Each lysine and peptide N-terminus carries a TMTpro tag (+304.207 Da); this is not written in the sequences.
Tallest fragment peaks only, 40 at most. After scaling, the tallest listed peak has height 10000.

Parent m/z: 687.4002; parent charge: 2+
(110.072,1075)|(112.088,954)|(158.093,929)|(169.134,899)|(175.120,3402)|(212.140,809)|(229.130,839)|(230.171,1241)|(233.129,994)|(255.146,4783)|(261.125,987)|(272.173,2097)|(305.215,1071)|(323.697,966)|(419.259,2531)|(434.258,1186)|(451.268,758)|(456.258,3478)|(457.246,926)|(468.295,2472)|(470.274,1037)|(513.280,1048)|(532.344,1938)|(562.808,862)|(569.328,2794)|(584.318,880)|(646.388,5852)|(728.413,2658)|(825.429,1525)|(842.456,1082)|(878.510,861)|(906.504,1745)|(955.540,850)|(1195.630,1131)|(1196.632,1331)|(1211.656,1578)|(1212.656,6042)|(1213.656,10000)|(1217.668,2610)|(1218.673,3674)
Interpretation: NINPYPVPR
Probability correct: 0.99
PTMs: only the fixed ones | Molecular formula: C57[13C]7H101N15[15N]2O16 | Calculated mass: 1372.7788 Da | Share of listed intensity explained: 44% | From protein: Evolutionarily conserved signaling intermediate in Toll pathway, mitochondrial (Ecsit, Q9QZH6) | Residues: 209-217 | Order taken from the database: P4-Y5, P6-V7
Identified fragments:
646.39	b3
255.15	y2-17
175.12	y1
728.41	y6
419.26	b1
468.30	y4
272.17	y2
532.34	b2
906.50	b5
825.43	y7-17
842.46	y7
305.22	whole tag
112.09	imm R-17
158.09	y1-17
457.25	internal-PYPV
878.51	a5
955.54	y8
451.27	y4-17

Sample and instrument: The biological source of the sample is Mus musculus. The study examines how protein solubility changes in mouse liver with age, profiling soluble and insoluble (insolubilome) protein fractions. Liver tissue fractions from mice of different ages were TMT 18-plex labelled, pooled and fractionated, so each run holds all conditions. The sample: run type: fraction series; material: liver; fraction: 40. enzyme=trypsin. Note that the data were acquired on Orbitrap Exploris 480 with HCD fragmentation.